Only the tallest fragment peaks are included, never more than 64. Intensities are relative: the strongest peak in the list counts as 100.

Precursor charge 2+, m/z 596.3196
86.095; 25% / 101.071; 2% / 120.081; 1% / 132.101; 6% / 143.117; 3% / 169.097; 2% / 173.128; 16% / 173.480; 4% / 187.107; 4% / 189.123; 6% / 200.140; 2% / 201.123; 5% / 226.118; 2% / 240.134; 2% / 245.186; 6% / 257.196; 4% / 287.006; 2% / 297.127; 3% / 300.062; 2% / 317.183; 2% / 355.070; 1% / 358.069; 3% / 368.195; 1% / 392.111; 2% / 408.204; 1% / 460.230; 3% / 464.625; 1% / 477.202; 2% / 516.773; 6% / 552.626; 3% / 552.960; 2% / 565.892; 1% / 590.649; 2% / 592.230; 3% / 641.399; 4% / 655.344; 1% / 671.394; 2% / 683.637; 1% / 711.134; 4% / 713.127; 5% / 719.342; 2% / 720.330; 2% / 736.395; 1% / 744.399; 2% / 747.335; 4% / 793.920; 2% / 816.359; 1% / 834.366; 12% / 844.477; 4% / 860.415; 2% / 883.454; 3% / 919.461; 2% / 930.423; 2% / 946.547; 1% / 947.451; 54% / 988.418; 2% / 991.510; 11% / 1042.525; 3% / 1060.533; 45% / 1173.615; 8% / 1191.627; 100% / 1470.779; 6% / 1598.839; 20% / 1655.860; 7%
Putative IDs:
- SLM(ox)EDKNLLL	99%
PTMs: oxidation on M3
Molecular formula: C51H90N12O18S
Calculated mass: 1190.6217 Da
Explained intensity: 68%
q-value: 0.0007
Protein: Ryanodine receptor 2 (RYR2, Q92736)
Location: 307-316
Order not shown by the fragments: S1-L2, K6-N7
Fragment annotation: 86.095 [imm. L/I] | 132.101 [y1] | 173.128 [a2] | 201.123 [b2] | 245.186 [y2] | 392.111 [int(M(ox)ED)] | 477.202 [b4] | 592.230 [b5] | 816.359 [b7-H2O] | 834.366 [b7] | 844.477 [y7] | 883.454 [b8-CH4SO] | 919.461 [a8] | 930.423 [b8-NH3] | 947.451 [b8] | 991.510 [y8] | 1042.525 [b9-H2O] | 1060.533 [b9] | 1191.627 [parent]

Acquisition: Biological source: Homo sapiens. Experimental condition: run type: fraction series; strain: SK-N-MC expressing HLA-A*02:01; material: cells; health: Ewing sarcoma; treatment: untreated; extract: HLA class I peptides (bb7.2 immunoprecipitation); fraction: 8. The peptides were not produced by a protease digestion step. Data were collected on Orbitrap Fusion.